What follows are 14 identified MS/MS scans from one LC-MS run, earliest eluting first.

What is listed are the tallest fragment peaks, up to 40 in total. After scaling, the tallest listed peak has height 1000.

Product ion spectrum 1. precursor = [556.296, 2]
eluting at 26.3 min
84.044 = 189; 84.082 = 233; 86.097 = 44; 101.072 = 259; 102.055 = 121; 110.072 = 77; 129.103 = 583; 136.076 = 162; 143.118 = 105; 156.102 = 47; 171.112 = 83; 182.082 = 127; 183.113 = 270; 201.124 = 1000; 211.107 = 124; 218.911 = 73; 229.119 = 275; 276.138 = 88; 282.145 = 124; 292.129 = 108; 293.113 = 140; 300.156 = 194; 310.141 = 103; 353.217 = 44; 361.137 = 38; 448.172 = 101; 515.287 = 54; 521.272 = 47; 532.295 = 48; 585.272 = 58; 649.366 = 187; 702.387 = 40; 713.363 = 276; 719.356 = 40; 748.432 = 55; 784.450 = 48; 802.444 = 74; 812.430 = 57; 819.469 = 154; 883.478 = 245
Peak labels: 182.082 is y1, 310.141 is y2, 585.272 is y4, 713.363 is y5, 812.430 is y6, 883.478 is y7, 229.119 is b2, 300.156 is b3, 802.444 is b7, 292.129 is y2-H2O, 293.113 is y2-NH3, 521.272 is y4-CH4SO, 649.366 is y5-CH4SO, 748.432 is y6-CH4SO, 819.469 is y7-CH4SO, 211.107 is b2-H2O, 282.145 is b3-H2O, 784.450 is b7-H2O, 102.055 is a1, 201.124 is a2, 143.118 is int. VA-CO, 171.112 is int. VA, 276.138 is int. KM(+15.99), 532.295 is int. KM(+15.99)KQ, 84.044 is imm. E-H2O, 84.082 is imm. K-NH3, 101.072 is imm. Q, 136.076 is imm. Y
Putative peptide: EVAVKM(+15.99)KQY
P(correct): 99%

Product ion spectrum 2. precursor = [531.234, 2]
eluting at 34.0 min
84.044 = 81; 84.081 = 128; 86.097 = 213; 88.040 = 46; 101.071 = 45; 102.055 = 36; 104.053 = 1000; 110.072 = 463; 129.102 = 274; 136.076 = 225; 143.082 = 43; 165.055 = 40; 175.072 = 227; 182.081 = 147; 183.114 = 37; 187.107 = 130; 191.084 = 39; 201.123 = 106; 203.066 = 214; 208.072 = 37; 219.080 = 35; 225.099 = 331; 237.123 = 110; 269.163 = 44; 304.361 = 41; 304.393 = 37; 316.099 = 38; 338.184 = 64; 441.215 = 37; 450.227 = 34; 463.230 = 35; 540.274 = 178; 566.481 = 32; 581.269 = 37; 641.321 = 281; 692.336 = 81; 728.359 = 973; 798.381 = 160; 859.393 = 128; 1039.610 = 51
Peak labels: 182.081 is y1, 540.274 is y4, 641.321 is y5, 728.359 is y6, 859.393 is y7, 203.066 is b2, 316.099 is b3-H2O, 88.040 is a1, 175.072 is a2, 191.084 is int. SM-CO, 219.080 is int. SM, 104.053 is imm. M, 136.076 is imm. Y
Putative peptide: DSMSTTRTY
P(correct): 99%

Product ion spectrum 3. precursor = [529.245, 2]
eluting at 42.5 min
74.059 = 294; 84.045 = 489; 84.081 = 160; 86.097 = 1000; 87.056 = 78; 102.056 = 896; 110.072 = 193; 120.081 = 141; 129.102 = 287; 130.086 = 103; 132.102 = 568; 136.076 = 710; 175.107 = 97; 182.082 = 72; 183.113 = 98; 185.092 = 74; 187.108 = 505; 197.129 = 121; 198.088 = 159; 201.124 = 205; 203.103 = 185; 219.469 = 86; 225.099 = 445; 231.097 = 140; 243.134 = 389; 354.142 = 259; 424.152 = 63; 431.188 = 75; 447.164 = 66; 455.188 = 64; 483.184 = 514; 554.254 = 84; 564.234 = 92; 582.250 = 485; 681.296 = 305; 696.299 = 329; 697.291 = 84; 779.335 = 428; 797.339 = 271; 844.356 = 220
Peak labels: 132.102 is y1, 225.099 is b2, 354.142 is b3, 483.184 is b4, 582.250 is b5, 696.299 is b6, 797.339 is b7, 243.134 is y2-H2O, 779.335 is b7-H2O, 455.188 is b8-NH3²⁺, 203.103 is int. TE-CO, 231.097 is int. TE, 74.059 is imm. T, 84.045 is imm. E-H2O, 86.097 is imm. L/I, 87.056 is imm. N, 102.056 is imm. E, 110.072 is imm. H
Putative peptide: SHEEVNTEL
P(correct): 99%

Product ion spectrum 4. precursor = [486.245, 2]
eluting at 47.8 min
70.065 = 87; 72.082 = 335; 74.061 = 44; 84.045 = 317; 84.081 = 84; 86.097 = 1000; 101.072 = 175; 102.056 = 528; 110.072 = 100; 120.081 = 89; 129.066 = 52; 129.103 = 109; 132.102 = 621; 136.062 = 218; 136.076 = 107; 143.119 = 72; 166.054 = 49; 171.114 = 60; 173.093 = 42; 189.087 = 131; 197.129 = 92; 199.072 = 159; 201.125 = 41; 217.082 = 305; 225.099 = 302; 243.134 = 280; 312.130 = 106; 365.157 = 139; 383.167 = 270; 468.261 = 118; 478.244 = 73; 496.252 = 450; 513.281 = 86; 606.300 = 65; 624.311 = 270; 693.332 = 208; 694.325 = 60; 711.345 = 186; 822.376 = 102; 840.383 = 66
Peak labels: 132.102 is y1, 225.099 is b2, 312.130 is b3, 383.167 is b4, 496.252 is b5, 624.311 is b6, 711.345 is b7, 840.383 is b8, 243.134 is y2-H2O, 365.157 is b4-H2O, 478.244 is b5-H2O, 606.300 is b6-H2O, 693.332 is b7-H2O, 822.376 is b8-H2O, 189.087 is int. SE-CO, 199.072 is int. SE-H2O, 217.082 is int. SE, 84.045 is imm. E-H2O, 86.097 is imm. L/I, 101.072 is imm. Q, 102.056 is imm. E, 110.072 is imm. H
Putative peptide: SHSALQSEL
P(correct): 99%

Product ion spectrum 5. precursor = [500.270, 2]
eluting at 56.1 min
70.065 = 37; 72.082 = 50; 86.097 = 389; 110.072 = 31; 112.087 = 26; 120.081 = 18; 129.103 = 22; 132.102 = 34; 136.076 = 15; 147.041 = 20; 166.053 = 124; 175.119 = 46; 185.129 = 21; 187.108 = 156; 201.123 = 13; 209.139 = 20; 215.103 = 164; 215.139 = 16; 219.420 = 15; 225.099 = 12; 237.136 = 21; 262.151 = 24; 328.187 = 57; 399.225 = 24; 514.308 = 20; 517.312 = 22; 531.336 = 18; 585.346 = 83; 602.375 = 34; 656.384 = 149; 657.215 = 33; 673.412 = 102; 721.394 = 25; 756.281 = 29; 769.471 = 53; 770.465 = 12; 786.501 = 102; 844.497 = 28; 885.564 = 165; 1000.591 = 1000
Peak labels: 166.053 is y1, 237.136 is b2, 721.394 is b8, 215.139 is y2-CH4SO, 209.139 is a2, 72.082 is imm. V, 86.097 is imm. L/I, 110.072 is imm. H
Putative peptide: HVTVIGGGLM(+15.99)
P(correct): 90%
Probable co-eluting peptide: DVIAALRSR (2+, m/z 500.80): 175.119 is y1, 215.103 is b2, 262.151 is y2, 328.187 is b3, 399.225 is b4, 531.336 is y4, 602.375 is y5, 673.412 is y6, 885.564 is y8

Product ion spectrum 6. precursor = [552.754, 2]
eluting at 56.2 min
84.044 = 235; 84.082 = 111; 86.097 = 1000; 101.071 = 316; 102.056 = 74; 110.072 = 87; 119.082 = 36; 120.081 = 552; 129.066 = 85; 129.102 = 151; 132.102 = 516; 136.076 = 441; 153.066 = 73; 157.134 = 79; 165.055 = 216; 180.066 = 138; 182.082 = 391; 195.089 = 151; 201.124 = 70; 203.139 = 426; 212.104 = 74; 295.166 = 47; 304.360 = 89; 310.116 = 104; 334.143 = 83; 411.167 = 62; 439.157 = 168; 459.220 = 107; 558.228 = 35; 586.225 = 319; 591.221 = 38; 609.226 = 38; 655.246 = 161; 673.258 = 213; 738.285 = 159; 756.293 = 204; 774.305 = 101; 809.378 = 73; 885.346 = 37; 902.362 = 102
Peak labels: 132.102 is y1, 203.139 is y2, 195.089 is b2, 310.116 is b3, 439.157 is b4, 586.225 is b5, 673.258 is b6, 774.305 is b7, 902.362 is b8, 655.246 is b6-H2O, 756.293 is b7-H2O, 885.346 is b8-NH3, 558.228 is a5, 84.044 is imm. E-H2O, 86.097 is imm. L/I, 101.071 is imm. Q, 102.056 is imm. E, 110.072 is imm. H, 120.081 is imm. F
Putative peptide: GHDEFSTQAL
P(correct): 99%

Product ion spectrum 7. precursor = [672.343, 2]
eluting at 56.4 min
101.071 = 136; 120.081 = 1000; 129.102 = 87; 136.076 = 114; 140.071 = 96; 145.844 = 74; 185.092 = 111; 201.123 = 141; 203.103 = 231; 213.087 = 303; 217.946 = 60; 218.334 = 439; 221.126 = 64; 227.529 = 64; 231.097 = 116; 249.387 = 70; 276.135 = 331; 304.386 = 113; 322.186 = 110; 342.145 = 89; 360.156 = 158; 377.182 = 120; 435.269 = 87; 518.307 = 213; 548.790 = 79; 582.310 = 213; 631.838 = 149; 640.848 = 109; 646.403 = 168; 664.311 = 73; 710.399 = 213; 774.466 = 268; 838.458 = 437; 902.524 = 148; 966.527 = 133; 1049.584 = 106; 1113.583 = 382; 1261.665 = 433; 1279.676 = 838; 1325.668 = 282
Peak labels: 322.186 is y2, 435.269 is y3, 582.310 is y4, 710.399 is y5, 838.458 is y6, 1113.583 is y8, 231.097 is b2, 518.307 is y4-CH4SO, 646.403 is y5-CH4SO, 902.524 is y7-CH4SO, 1049.584 is y8-CH4SO, 213.087 is b2-H2O, 360.156 is b3-H2O, 203.103 is a2, 276.135 is int. FQ, 377.182 is int. TFQ, 101.071 is imm. Q, 120.081 is imm. F
Putative peptide: ETFQQKM(+15.99)LRF
P(correct): 99%

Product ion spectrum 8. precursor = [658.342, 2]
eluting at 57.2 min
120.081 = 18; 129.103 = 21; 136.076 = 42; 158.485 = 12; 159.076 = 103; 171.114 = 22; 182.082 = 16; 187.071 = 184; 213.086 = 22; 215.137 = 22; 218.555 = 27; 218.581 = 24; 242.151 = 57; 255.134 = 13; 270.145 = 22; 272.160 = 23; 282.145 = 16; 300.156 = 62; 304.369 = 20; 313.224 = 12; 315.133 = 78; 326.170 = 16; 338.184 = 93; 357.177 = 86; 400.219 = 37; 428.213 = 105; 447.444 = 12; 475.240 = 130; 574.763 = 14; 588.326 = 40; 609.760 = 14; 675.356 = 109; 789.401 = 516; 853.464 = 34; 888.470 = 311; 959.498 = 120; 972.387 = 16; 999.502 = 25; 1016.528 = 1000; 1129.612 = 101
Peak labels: 182.082 is y1, 338.184 is y2, 475.240 is y3, 588.326 is y4, 675.356 is y5, 789.401 is y6, 888.470 is y7, 959.498 is y8, 1016.528 is y9, 1129.612 is y10, 187.071 is b2, 300.156 is b3, 357.177 is b4, 428.213 is b5, 999.502 is y9-NH3, 282.145 is b3-H2O, 159.076 is a2, 272.160 is a3, 400.219 is a5, 171.114 is int. IG, 242.151 is int. AIG, 136.076 is imm. Y
Putative peptide: DAIGAVNSLHRY
P(correct): 99%

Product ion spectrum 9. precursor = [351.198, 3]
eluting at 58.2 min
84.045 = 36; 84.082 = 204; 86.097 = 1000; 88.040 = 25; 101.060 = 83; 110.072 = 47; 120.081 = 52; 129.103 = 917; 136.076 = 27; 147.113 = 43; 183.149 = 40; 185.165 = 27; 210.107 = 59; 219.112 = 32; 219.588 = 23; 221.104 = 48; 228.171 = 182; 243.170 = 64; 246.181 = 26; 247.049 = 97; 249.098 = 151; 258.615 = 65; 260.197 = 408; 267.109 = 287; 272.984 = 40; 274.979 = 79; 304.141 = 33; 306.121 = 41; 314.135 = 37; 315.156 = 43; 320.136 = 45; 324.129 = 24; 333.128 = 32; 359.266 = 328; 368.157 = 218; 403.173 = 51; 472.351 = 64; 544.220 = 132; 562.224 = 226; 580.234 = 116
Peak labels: 260.197 is y2, 359.266 is y3, 472.351 is y4, 267.109 is b2, 368.157 is b3, 580.234 is b5, 243.170 is y2-NH3, 249.098 is b2-H2O, 562.224 is b5-H2O, 228.171 is int. VK, 314.135 is int. TPD, 84.045 is imm. E-H2O, 84.082 is imm. K-NH3, 86.097 is imm. L/I, 88.040 is imm. D, 110.072 is imm. H
Putative peptide: EHTPDIVKL
P(correct): 99%

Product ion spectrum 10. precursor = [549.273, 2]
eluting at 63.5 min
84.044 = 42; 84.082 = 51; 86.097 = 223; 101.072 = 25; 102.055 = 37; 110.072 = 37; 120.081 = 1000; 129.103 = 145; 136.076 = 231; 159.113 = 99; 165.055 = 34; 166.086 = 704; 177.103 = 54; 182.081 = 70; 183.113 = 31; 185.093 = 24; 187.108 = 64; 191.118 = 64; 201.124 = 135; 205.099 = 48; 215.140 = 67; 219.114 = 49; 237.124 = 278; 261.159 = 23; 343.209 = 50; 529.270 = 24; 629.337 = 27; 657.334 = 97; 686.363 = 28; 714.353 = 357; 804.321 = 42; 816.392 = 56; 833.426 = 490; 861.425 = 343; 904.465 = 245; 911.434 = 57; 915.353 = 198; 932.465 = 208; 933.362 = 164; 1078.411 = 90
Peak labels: 166.086 is y1, 237.124 is y2, 911.434 is y8, 187.108 is b2, 343.209 is b3, 529.270 is b5, 657.334 is b6, 714.353 is b7, 861.425 is b8, 932.465 is b9, 219.114 is y2-H2O, 159.113 is a2, 629.337 is a6, 686.363 is a7, 833.426 is a8, 904.465 is a9, 177.103 is int. GF-CO, 205.099 is int. GF, 84.044 is imm. E-H2O, 101.072 is imm. Q, 102.055 is imm. E, 120.081 is imm. F
Putative peptide: SVREGQGFAF
P(correct): 99%

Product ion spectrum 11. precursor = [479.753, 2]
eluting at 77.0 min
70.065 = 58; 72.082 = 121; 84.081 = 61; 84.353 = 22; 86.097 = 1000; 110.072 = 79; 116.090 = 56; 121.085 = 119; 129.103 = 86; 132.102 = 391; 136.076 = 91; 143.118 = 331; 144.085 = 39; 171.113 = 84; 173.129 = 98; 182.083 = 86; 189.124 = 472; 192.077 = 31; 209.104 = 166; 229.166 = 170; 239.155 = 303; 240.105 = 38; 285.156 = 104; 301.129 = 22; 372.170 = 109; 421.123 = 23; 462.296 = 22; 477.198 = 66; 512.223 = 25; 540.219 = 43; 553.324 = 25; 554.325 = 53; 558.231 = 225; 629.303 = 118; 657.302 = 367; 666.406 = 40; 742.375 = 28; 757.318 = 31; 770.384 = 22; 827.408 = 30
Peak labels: 132.102 is y1, 189.124 is y2, 209.104 is b2, 372.170 is b3, 558.231 is b5, 657.302 is b6, 770.384 is b7, 827.408 is b8, 171.113 is y2-H2O, 540.219 is b5-H2O, 629.303 is a6, 301.129 is int. HY, 72.082 is imm. V, 86.097 is imm. L/I, 110.072 is imm. H, 136.076 is imm. Y
Putative peptide: AHYADVLGL
P(correct): 99%

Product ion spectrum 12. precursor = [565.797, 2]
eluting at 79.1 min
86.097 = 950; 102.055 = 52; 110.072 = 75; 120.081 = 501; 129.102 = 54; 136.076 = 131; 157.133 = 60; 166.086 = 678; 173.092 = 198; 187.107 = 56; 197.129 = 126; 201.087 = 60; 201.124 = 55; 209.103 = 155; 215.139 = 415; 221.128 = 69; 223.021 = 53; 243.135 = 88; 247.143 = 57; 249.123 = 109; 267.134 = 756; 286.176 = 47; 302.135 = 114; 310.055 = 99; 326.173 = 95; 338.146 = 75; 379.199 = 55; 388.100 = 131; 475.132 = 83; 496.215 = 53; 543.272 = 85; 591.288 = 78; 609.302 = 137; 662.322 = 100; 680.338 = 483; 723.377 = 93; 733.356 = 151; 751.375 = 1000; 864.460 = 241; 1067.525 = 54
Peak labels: 166.086 is y1, 267.134 is y2, 209.103 is b2, 338.146 is b3, 496.215 is b5, 609.302 is b6, 680.338 is b7, 751.375 is b8, 864.460 is b9, 249.123 is y2-H2O, 591.288 is b6-H2O, 662.322 is b7-H2O, 723.377 is a8, 197.129 is int. TL-H2O, 215.139 is int. TL, 286.176 is int. TLA, 86.097 is imm. L/I, 102.055 is imm. E, 110.072 is imm. H, 120.081 is imm. F
Putative peptide: AHEGTLAAITF
P(correct): 99%

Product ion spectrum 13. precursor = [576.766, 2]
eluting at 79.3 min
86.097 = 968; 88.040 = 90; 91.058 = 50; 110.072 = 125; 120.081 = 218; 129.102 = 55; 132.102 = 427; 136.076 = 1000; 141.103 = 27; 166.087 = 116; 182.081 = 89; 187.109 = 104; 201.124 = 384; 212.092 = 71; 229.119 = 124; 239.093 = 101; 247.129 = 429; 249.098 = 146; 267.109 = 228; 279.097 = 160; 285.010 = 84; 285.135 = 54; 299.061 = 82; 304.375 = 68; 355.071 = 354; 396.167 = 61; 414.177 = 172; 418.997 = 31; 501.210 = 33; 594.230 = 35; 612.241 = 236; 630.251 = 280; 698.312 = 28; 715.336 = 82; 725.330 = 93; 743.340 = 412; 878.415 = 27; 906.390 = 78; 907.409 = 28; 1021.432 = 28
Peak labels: 132.102 is y1, 247.129 is y2, 267.109 is b2, 414.177 is b3, 630.251 is b5, 743.340 is b6, 906.390 is b7, 1021.432 is b8, 229.119 is y2-H2O, 249.098 is b2-H2O, 396.167 is b3-H2O, 612.241 is b5-H2O, 725.330 is b6-H2O, 279.097 is int. YD, 285.135 is int. HF, 501.210 is int. HFTD, 86.097 is imm. L/I, 88.040 is imm. D, 110.072 is imm. H, 120.081 is imm. F, 136.076 is imm. Y
Putative peptide: EHFTDLYDI
P(correct): 99%

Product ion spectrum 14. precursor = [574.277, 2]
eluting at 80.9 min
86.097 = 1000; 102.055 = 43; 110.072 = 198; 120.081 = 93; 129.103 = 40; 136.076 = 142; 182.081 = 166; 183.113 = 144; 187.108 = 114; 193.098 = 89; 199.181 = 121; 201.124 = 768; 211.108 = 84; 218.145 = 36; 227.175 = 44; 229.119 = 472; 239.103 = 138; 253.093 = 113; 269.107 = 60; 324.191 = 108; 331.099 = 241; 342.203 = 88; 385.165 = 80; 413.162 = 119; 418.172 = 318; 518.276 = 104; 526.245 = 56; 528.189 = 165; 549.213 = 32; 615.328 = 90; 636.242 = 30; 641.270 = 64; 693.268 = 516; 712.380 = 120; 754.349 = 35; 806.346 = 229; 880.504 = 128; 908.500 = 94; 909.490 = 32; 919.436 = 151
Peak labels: 418.172 is y3, 549.213 is y4, 636.242 is y5, 693.268 is y6, 806.346 is y7, 919.436 is y8, 229.119 is b2, 342.203 is b3, 211.108 is b2-H2O, 324.191 is b3-H2O, 102.055 is a1, 201.124 is a2, 199.181 is int. LL-CO, 227.175 is int. LL, 253.093 is int. HD, 269.107 is int. MH, 413.162 is int. GSMH, 86.097 is imm. L/I, 110.072 is imm. H, 120.081 is imm. F
Putative peptide: EVLLGSMHDF
P(correct): 99%

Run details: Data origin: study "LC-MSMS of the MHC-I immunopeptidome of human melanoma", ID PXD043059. Organism of origin: Homo sapiens. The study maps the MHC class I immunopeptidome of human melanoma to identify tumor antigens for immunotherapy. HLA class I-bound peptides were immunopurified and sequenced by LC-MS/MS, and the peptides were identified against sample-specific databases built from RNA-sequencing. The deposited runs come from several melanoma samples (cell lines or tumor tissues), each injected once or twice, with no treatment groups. Sample details: extract: MHC class I immunoprecipitated peptides. No enzymatic digestion preceded the measurement of these peptides. Measurements were performed with orbitrap as the instrument.